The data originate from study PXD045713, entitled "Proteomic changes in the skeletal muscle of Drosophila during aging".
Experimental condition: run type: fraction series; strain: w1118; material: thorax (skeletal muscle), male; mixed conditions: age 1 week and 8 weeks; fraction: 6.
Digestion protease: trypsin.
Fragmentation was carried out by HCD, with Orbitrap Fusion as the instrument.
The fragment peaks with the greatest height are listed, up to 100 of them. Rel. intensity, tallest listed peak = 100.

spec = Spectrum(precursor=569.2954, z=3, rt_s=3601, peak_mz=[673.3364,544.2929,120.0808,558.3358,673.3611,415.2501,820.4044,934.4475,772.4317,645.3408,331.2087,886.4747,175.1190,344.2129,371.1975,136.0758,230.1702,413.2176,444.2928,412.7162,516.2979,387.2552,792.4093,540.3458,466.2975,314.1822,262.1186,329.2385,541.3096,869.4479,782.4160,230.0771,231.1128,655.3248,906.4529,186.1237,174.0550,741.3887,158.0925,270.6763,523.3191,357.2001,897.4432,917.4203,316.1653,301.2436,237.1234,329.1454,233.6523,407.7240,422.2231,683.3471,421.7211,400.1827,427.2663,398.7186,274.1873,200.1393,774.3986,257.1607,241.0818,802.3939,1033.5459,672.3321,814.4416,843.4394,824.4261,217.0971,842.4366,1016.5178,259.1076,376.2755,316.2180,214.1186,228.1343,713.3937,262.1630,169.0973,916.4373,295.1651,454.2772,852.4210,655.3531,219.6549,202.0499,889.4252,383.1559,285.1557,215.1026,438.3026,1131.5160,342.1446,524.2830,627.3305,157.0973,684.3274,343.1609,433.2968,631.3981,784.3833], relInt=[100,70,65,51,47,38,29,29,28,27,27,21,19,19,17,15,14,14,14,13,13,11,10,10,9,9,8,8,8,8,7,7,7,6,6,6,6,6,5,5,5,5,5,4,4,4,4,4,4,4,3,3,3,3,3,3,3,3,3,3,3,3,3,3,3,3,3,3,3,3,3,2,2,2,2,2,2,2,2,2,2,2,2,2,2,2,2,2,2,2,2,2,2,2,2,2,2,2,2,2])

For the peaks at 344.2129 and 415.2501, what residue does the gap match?
Observed 71.0372, residue mass 71.0371, matched to alanine (A).

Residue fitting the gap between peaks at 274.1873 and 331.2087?
With a residue mass of 57.0215, glycine (G) matches the gap of 57.0214.

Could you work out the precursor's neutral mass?
1704.864 Da, calculated as (m/z − 1.00728) × 3.

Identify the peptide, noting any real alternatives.
(tmt)-NAEEFNVDNIGVR
Probability: 99%
Runners-up: none found

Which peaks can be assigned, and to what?
m/z 120.0808: immonium F
m/z 157.0973: internal GV
m/z 158.0925: y_1-NH3
m/z 175.1190: y_1
m/z 186.1237: internal NV-CO
m/z 200.1393: internal NI-CO
m/z 214.1186: internal NV
m/z 215.1026: internal VD
m/z 228.1343: internal NI
m/z 230.0771: internal DN
m/z 230.1702: whole tag
m/z 257.1607: y_2-NH3
m/z 262.1186: internal FN
m/z 274.1873: y_2
m/z 285.1557: internal NIG
m/z 314.1822: y_3-NH3
m/z 316.2180: a_1
m/z 329.1454: internal NVD
m/z 331.2087: y_3
m/z 343.1609: internal DNI
m/z 344.2129: b_1
m/z 387.2552: a_2
m/z 400.1827: internal DNIG
m/z 415.2501: b_2
m/z 427.2663: y_4-NH3
m/z 444.2928: y_4
m/z 516.2979: a_3
m/z 541.3096: y_5-NH3
m/z 544.2929: b_3
m/z 558.3358: y_5
m/z 645.3408: a_4
m/z 655.3248: b_4-H2O
m/z 655.3531: y_6-H2O
m/z 673.3364: b_4
m/z 673.3611: y_6
m/z 772.4317: y_7
m/z 792.4093: a_5
m/z 802.3939: b_5-H2O
m/z 820.4044: b_5
m/z 869.4479: y_8-NH3
m/z 886.4747: y_8
m/z 906.4529: a_6
m/z 916.4373: b_6-H2O
m/z 917.4203: b_6-NH3
m/z 934.4475: b_6
m/z 1016.5178: y_9-NH3
m/z 1033.5459: y_9
m/z 1131.5160: b_8-NH3

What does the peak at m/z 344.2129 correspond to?
The identity of the m/z 344.2129 peak is b_1: the first residue (N), charge 1+.

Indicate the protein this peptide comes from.
Fasciclin-1 (Fas1, P10674), residues 168 to 180.

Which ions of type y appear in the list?
y1, y2, y3, y4, y5, y6, y7, y8 and y9.

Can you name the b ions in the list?
b1, b2, b3, b4, b5 and b6.